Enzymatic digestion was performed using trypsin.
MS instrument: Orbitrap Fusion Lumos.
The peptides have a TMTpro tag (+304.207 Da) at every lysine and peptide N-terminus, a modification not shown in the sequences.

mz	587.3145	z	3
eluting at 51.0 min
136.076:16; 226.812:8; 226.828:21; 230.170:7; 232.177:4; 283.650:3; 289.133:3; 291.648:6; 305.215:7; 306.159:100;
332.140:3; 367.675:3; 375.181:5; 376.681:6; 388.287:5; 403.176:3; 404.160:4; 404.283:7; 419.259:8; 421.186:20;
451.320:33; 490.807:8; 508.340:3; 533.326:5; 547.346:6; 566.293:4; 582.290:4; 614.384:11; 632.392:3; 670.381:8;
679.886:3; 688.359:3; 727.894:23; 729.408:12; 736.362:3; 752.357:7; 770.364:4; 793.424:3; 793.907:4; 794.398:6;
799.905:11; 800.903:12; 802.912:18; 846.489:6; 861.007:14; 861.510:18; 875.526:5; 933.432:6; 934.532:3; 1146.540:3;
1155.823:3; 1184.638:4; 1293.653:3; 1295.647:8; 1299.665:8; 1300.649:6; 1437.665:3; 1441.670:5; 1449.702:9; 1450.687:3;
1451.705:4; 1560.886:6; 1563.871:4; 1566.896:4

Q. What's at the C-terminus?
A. R (arginine).

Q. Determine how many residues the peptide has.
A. The peptide has 9 residues.

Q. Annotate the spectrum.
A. 306.159 y2 +MR; 421.186 y3 +N(deam); 419.259 b1 +N; 490.807 b3++ +KE; 547.346 b4++ +L; 670.381 b6++ +MD; 727.894 b7++ +N(deam); 793.424 b8++ +M; 289.133 y2-NH3; 403.176 y3-H2O; 404.160 y3-NH3; 305.215 cleaved tag

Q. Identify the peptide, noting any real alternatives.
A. {"NKELMDN(deam)MR": "confident, 99%"}